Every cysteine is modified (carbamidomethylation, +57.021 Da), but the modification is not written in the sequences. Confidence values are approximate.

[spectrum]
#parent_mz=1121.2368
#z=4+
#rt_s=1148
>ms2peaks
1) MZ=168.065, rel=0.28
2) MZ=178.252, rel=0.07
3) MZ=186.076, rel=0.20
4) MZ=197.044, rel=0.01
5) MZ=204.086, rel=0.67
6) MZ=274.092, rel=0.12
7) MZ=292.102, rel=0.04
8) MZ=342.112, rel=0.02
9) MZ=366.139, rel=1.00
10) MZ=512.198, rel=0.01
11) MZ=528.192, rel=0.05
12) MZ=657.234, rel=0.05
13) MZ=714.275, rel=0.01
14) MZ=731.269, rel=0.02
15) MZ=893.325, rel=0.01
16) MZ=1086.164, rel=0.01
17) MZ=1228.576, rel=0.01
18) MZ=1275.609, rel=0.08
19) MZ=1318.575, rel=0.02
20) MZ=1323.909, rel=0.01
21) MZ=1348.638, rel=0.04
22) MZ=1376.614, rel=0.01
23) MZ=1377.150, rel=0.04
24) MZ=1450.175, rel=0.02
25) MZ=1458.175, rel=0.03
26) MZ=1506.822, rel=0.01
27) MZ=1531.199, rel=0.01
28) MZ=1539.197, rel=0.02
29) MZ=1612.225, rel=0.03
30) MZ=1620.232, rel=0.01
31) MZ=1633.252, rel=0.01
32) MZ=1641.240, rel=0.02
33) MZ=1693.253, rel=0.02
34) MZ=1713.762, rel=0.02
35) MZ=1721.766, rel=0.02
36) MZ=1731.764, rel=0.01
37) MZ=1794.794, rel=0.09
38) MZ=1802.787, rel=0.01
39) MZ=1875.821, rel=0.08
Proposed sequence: not identified
Neutral mass: 4480.918 Da

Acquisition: The sample was obtained from Homo sapiens. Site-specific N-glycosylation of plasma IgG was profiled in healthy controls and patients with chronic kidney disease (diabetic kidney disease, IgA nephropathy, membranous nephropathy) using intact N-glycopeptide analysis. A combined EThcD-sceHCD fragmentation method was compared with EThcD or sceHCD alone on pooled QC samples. Digestion: trypsin. Spectra from Orbitrap Fusion Lumos, fragmentation method HCD.